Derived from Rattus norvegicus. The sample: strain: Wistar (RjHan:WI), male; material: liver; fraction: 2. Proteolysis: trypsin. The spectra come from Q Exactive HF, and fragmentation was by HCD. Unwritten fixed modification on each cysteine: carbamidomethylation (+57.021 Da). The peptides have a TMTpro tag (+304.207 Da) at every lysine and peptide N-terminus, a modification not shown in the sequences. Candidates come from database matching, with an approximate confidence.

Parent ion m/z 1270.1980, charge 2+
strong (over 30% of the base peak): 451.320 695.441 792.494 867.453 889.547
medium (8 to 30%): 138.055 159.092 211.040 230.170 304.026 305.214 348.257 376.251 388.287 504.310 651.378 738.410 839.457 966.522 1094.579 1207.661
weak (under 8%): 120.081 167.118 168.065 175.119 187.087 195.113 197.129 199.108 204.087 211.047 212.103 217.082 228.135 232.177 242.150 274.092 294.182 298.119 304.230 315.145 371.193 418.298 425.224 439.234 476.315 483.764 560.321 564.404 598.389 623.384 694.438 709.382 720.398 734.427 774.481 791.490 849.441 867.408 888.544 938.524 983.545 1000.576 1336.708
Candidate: AQFSEVQLEWQPPPFK
Probability correct: 99%
Modified residues: only the fixed ones
Elemental formula: C108[13C]14H181N23[15N]4O31
Calculated mass: 2538.3768 Da
Error: +1.8 ppm
Matched intensity: 81%
Bonds covered: 14 of 15
From protein: Thiol S-methyltransferase TMT1B (Tmt1b, Q562C4)
Species: Rattus norvegicus
Observed mass: 2538.381 Da
Order taken from the database: W10-Q11
Fragment annotation: y4+ = 792.494 | y5+ = 889.547 | y3+ = 695.441 | b5+ = 867.453 | y1+ = 451.320 | b2+ = 504.310 | b1+ = 376.251 | b6+ = 966.522 | b7+ = 1094.579 | b3+ = 651.378 | b4+ = 738.410 | intact tag = 305.214 | a5+ = 839.457 | b8+ = 1207.661 | a1+ = 348.257 | imm. W = 159.092 | b9+ = 1336.708 | a3+ = 623.384 | internal VQ = 228.135 | b5-H2O+ = 849.441 | y2+ = 598.389 | y6-NH3+ = 1000.576 | imm. F = 120.081 | internal PP = 195.113 | internal QL = 242.150 | a2+ = 476.315 | y4-H2O+ = 774.481 | a6+ = 938.524 | b4-H2O+ = 720.398 | internal QLE = 371.193 | internal WQ = 315.145 | internal PPPF = 439.234 | internal PP-CO = 167.118 | internal SE = 217.082